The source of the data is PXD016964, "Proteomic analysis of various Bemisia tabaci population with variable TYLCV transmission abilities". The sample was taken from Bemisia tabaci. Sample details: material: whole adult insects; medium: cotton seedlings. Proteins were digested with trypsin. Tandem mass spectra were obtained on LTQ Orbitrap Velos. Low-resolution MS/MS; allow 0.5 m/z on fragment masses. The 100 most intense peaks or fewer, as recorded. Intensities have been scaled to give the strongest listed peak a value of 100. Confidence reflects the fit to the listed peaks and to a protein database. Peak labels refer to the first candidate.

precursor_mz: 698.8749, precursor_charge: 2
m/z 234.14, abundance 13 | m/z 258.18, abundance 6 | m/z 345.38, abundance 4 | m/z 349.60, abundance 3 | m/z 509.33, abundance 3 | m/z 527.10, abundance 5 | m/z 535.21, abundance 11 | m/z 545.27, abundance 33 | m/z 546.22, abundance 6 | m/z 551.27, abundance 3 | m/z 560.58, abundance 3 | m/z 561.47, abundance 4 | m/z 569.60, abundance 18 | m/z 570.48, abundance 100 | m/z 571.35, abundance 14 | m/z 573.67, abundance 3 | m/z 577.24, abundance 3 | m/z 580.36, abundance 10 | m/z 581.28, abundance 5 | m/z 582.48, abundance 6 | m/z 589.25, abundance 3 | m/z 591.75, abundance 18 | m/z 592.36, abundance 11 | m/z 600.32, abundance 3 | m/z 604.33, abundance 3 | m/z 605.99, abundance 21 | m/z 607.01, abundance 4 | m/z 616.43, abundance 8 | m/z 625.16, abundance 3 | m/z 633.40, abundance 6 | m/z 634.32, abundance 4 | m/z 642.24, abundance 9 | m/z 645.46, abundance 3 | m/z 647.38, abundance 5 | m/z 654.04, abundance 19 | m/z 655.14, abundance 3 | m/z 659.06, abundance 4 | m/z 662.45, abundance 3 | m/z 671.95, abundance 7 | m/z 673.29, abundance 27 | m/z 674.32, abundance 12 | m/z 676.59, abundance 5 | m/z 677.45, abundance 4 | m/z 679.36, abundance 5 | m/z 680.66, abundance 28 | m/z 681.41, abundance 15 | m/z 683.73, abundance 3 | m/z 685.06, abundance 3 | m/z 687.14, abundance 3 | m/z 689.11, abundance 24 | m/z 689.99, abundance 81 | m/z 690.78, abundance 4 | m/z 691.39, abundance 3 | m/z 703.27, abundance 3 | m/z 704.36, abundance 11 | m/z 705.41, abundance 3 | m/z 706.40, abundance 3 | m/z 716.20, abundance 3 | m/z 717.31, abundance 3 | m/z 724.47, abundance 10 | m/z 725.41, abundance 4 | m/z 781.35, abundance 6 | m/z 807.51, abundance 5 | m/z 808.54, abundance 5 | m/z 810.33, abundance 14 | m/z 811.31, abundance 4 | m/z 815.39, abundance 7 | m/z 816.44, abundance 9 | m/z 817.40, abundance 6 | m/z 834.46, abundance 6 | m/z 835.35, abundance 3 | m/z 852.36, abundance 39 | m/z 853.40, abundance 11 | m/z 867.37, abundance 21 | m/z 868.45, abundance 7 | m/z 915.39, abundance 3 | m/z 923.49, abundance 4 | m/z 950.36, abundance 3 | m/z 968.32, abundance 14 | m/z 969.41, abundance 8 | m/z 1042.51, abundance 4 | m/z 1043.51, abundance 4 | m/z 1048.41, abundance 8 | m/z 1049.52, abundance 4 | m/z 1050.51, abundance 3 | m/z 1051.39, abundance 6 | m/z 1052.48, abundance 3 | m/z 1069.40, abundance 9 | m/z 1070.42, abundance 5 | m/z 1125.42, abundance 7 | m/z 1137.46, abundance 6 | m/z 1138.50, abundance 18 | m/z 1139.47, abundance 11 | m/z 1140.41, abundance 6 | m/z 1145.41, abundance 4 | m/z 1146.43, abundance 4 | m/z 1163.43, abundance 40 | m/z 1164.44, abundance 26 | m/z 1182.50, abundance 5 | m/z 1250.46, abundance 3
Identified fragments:
mz,ion
234.14,y2 +SK
545.27,y5 +PVD
673.29,y7 +GA
810.33,y8 +H
867.37,y9 +G
968.32,y10 +T
1069.40,y11 +T
535.21,y11 2+
1182.50,y12 +L
591.75,y12 2+
642.24,y13 2+ +T
724.47,b7
781.35,b8 +G
852.36,b9 +A
1048.41,b11 +PV
1163.43,b12 +D
950.36,y10-H2O
1051.39,y11-H2O
706.40,b7-H2O
834.46,b9-H2O
689.99,prec-H2O 2+
546.22,y5 iso1
674.32,y7 iso1
725.41,b7 iso1
811.31,y8 iso1
835.35,b9-H2O iso1
853.40,b9 iso1
868.45,y9 iso1
969.41,y10 iso1
1049.52,b11 iso1
1070.42,y11 iso1
1164.44,b12 iso1
Candidates, best first: {"LTLTTGHGAPVDSK": "99%"}
Formula: C60H101N17O21
Calculated mass: 1395.7358 Da
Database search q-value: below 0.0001
Protein match: Catalase (BEMITA_LOCUS2859, A0A9P0F0B0)
Residues: 65-78
Species: Bemisia tabaci
Residues whose order the peaks leave open: P10-V11, S13-K14